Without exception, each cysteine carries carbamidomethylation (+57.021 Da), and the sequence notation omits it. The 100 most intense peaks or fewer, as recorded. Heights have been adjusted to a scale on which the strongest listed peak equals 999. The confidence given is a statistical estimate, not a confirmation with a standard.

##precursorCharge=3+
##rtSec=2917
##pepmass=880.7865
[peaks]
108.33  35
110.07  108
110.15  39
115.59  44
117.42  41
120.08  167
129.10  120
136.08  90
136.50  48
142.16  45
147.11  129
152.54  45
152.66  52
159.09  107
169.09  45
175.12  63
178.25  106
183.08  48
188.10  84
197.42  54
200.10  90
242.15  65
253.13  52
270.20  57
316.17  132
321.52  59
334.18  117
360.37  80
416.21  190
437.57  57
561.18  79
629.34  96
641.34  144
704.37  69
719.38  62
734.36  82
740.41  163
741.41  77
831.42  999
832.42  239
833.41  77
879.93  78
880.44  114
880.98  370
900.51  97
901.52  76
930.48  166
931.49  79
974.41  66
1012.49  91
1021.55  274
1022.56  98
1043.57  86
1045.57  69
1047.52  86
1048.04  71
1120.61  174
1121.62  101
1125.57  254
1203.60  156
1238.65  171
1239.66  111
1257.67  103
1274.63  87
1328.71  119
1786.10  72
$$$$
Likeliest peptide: AQFEQLAHSLIQACLVPCQSAIR
Match confidence: 0.99
Could also be: n/a
Molecular formula: C114H186N34O34S2
Calculated monoisotopic mass: 2639.3312 Da
Precursor error: +2.4 ppm
Explained intensity: 43%
Cleavages seen: 11 of 22
From protein: Chaperone protein DnaK (dnaK, A0A0H5BM73)
Location: 296-318
Organism: Prevotella intermedia
Measured neutral mass: 2639.338 Da
Order not fixed by the main ion series: A1-Q2, F3-S9, C18-I22
Ions assigned:
| m/z | ion |
|---|---|
| 110.07 | immonium H |
| 120.08 | immonium F |
| 175.12 | y1+ |
| 183.08 | b2-NH3+ |
| 200.10 | b2+ |
| 242.15 | int QL |
| 416.21 | y7++ |
| 719.38 | b13++ |
| 734.36 | y6+ |
| 831.42 | y7+ |
| 832.42 | y7+ isotope |
| 930.48 | y8+ |
| 931.49 | y8+ isotope |
| 1012.49 | b9+ |
| 1043.57 | y9+ |
| 1125.57 | b10+ |
| 1203.60 | y10+ |
| 1238.65 | b11+ |
| 1239.66 | b11+ isotope |
| 1274.63 | y11+ |

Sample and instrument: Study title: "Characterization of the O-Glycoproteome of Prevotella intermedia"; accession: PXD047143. The sample comes from Prevotella intermedia ATCC 25611 = DSM 20706. The digest was prepared with trypsin. Recorded on Orbitrap Fusion Lumos.